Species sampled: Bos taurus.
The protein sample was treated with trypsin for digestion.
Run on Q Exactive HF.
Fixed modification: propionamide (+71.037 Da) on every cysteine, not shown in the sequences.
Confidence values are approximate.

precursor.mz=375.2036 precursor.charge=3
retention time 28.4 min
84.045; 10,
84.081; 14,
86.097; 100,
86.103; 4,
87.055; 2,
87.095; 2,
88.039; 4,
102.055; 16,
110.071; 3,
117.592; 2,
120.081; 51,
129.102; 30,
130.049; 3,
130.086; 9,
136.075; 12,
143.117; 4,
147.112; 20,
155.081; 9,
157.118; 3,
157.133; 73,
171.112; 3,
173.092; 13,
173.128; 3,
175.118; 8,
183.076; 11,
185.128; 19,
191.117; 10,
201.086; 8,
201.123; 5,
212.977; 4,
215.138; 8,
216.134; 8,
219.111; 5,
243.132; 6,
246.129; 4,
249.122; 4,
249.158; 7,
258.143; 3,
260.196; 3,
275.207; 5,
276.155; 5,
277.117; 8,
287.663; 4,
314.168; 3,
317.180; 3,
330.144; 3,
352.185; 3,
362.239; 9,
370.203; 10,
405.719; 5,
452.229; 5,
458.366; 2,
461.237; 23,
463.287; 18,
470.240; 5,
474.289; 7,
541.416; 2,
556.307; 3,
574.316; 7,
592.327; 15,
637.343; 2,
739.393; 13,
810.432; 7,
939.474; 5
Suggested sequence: ALEAFETSKK, probability 99%
Modified residues: none | Elemental formula: C50H82N12O17 | Precursor error: -2.8 ppm | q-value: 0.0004 | Source protein: Sorbitol dehydrogenase (SORD, Q58D31) | Protein's organism: Bos taurus | Observed mass: 1122.589 Da | Order taken from the database: A1-L2
Identified fragments:
84.045  Imm-E-H2O
84.081  Imm-K-NH3
86.097  Imm-L/I
102.055  Imm-E
120.081  Imm-F
129.102  y1-H2O
130.086  y1-NH3
147.112  y1
157.133  a2
173.092  internal EA-CO
183.076  internal EA-H2O
185.128  b2
191.117  internal AF-CO
201.086  internal EA
215.138  internal LE-CO
216.134  internal SK
219.111  internal AF
243.132  internal LE
249.122  internal FE-CO
275.207  y2
277.117  internal FE
287.663  y5-H2O++
314.168  b3
317.180  internal TSK
362.239  y3
370.203  y6++
405.719  y7++
461.237  y8-H2O++
463.287  y4
470.240  y8++
574.316  y5-H2O
592.327  y5
739.393  y6
810.432  y7
939.474  y8